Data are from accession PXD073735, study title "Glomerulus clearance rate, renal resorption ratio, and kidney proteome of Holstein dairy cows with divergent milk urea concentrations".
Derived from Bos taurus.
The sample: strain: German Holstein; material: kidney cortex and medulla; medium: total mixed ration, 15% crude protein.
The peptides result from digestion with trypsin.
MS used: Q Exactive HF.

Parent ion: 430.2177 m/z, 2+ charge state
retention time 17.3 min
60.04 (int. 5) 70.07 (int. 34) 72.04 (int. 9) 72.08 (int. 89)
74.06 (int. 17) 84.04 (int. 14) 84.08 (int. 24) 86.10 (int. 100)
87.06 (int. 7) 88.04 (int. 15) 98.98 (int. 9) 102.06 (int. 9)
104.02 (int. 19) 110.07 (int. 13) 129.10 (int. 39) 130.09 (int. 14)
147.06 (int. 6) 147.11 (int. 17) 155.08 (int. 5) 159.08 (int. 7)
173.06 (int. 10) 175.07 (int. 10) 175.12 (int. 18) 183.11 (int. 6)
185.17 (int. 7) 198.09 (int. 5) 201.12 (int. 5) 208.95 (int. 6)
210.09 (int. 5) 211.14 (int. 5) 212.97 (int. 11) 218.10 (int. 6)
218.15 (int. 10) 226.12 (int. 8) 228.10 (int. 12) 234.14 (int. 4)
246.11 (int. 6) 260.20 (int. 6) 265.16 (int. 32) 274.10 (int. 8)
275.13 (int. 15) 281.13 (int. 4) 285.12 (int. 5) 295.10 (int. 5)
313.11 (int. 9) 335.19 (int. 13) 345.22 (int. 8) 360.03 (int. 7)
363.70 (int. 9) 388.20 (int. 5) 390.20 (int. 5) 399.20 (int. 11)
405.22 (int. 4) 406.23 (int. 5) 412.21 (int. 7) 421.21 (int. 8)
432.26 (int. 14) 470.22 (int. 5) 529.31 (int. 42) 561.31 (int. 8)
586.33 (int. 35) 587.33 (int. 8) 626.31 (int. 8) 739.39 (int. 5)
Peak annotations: 60.04 is immonium S, 70.07 is immonium P, 74.06 is immonium T, 86.10 is immonium L/I, 88.04 is a1, 155.08 is GP internal, 159.08 is GT internal, 173.06 is b2, 175.12 is y1, 246.11 is a3, 265.16 is y5^2+, 274.10 is b3, 313.11 is b4-H2O, 335.19 is y7-H2O^2+, 345.22 is y3, 363.70 is y8-H2O^2+, 421.21 is parent-H2O^2+, 432.26 is y4, 529.31 is y5, 586.33 is y6
Proposed peptide: DGTGPSGLR (99%)
Mods: none
Monoisotopic mass: 858.4195 Da
Mass error: +1.5 ppm
Bond coverage: 6 of 8
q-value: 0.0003
Neutral mass: 858.421 Da